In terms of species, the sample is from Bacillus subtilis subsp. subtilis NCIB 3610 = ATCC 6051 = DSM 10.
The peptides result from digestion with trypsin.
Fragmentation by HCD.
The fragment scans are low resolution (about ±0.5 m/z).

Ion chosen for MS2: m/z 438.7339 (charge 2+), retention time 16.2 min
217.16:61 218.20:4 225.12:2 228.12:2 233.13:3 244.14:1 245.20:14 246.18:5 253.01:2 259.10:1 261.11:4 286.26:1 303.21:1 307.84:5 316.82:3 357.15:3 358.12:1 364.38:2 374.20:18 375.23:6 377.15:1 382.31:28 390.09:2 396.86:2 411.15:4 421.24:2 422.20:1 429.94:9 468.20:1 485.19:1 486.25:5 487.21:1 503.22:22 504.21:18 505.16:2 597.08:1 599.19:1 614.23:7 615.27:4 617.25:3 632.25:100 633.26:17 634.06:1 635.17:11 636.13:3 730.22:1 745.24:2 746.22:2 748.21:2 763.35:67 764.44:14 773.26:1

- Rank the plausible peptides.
  IMEEARK - 0.99

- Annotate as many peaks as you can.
  a2 at 217.16, b2-NH3 at 228.12, b2 at 245.20, y5²⁺ at 316.82, b3 or y3 at 374.20, y6²⁺ at 382.31, precursor-H2O²⁺ at 429.94, y4-NH3 at 486.25, y4-NH3 13C at 487.21, y4 or b4 at 503.22, y5-H2O at 614.23, y5 at 632.25, y5 13C at 633.26, y6 at 763.35, y6 13C at 764.44

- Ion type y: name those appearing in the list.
  y5 and y6.